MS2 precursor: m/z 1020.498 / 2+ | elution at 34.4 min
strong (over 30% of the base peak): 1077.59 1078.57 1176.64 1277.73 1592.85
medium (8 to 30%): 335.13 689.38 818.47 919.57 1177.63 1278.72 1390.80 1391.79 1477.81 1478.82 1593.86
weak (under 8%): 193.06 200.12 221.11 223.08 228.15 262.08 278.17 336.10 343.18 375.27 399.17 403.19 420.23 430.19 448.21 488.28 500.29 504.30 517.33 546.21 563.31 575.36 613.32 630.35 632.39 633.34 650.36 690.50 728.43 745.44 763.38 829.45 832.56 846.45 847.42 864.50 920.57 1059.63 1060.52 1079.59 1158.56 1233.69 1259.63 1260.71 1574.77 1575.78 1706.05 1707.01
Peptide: GYNIDSLTVGTTENAELSR
Assignment confidence: 0.99
PTMs: none
Molecular formula: C85H138N24O34
Theoretical neutral mass: 2038.9807 Da
Share of listed intensity explained: 89%
Neutral mass: 2038.981 Da
Peak identities: y10 = 1077.59, y12 = 1277.73, y10 13C = 1078.57, y11 = 1176.64, y15 = 1592.85, y12 13C = 1278.72, y15 13C = 1593.86, y14 = 1477.81, b3 = 335.13, y11 13C = 1177.63, y13 = 1390.80, y14 13C = 1478.82, y8 = 919.57, y13 13C = 1391.79, y6 = 689.38, y7 = 818.47, y10-H2O = 1059.63, y3 = 375.27, y12-H2O = 1259.63, y5 = 575.36, b2 = 221.11, b4 = 448.21, a2 = 193.06, y15-H2O = 1574.77, y4 = 504.30, y16 = 1706.05, b6-NH3 = 633.34, y8 13C = 920.57, y2 = 262.08, a4 = 420.23, b6 = 650.36, b7-H2O = 745.44, b7 = 763.38, b8-H2O = 846.45, b5 = 563.31, y6 13C = 690.50, b8 = 864.50, b4-H2O = 430.19, y16 13C = 1707.01, b5-NH3 = 546.21, b6-H2O = 632.39, y11-H2O = 1158.56

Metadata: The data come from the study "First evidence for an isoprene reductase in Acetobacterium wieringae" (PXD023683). Recorded for this sample: organism: enrichment culture (Acetobacterium wieringae and Comamonas sp.); material: cells; medium: H2/bicarbonate minimal medium; treatment: no isoprene; time: 10 days. The peptides come from proteins digested with trypsin. Mass spectrometer: Orbitrap Fusion Lumos. Fragmentation method: HCD. Fragment masses are of low resolution, good to about 0.5 m/z.